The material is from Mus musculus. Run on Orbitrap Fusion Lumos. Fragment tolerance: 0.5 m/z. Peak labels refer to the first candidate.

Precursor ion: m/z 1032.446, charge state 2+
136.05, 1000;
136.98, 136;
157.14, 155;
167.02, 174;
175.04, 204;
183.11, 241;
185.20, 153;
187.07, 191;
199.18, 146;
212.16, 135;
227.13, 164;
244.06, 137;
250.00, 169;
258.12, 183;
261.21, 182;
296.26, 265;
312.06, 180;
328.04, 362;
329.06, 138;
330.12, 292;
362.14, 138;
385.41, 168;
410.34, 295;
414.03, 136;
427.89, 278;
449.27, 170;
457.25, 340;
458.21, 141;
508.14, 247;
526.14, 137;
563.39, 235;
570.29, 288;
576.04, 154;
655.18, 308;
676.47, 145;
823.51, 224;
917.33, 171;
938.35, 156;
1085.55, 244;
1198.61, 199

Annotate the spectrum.
y3 +SQK = 362.14, y4 +S = 449.27, y5 +N = 563.39, y6 +L = 676.47, y7 +F = 823.51, y8 +D = 938.35, y9 +F = 1085.55, y10 +L = 1198.61, y2-NH3 = 258.12, b2-H3PO4 = 199.18, b3-H3PO4 = 296.26, b5-H3PO4 = 526.14, b6-H3PO4 = 655.18

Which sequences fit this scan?
S[Phospho]EPDDELLFDFLNSSQK 0.99

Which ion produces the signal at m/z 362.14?
The ion y3 gives the peak at m/z 362.14; it corresponds to the last 3 residues (SQK), charge 1+.

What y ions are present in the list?
y3, y4, y5, y6, y7, y8, y9 and y10.

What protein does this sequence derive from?
Golgin subfamily A member 5 (Golga5, Q9QYE6), residues 116 to 132.